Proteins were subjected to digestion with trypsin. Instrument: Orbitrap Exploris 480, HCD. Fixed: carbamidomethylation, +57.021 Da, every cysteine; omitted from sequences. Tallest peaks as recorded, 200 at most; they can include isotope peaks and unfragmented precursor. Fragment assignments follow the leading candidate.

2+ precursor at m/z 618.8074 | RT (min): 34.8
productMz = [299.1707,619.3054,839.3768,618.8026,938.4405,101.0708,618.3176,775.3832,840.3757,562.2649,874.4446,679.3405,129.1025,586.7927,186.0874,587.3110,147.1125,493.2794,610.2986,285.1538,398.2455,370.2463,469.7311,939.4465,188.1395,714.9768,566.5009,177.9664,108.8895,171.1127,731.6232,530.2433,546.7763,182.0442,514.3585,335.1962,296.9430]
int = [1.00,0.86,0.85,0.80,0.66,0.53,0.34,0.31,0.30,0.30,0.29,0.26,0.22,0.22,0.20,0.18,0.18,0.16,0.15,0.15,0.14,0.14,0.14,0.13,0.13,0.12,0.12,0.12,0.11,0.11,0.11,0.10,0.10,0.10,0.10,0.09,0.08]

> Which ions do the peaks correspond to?
immonium Q 101.0708 | y1-H2O 129.1025 | y1 147.1125 | b2 171.1127 | int(GQ) 186.0874 | int(GQV) 285.1538 | b3 299.1707 | y4 493.2794 | y10²⁺ 562.2649 | prec-NH3²⁺ 610.2986 | prec²⁺ 618.8026 | prec²⁺+i 619.3054 | y6 679.3405 | y7 839.3768 | y7+i 840.3757 | y8-CH4SO 874.4446 | y8 938.4405 | y8+i 939.4465

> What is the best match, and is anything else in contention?
IGQVCADAM[Oxidation]KK
Match probability: 99%

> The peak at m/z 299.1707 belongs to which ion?
That peak, m/z 299.1707, is b3: the first 3 residues (IGQ), charge 1+.

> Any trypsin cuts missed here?
The sequence shows 1: after K10.

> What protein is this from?
Biotin carboxylase (accC1, Q1MHI3, Rhizobium johnstonii), residues 257 to 267 (shared; other genes: 5).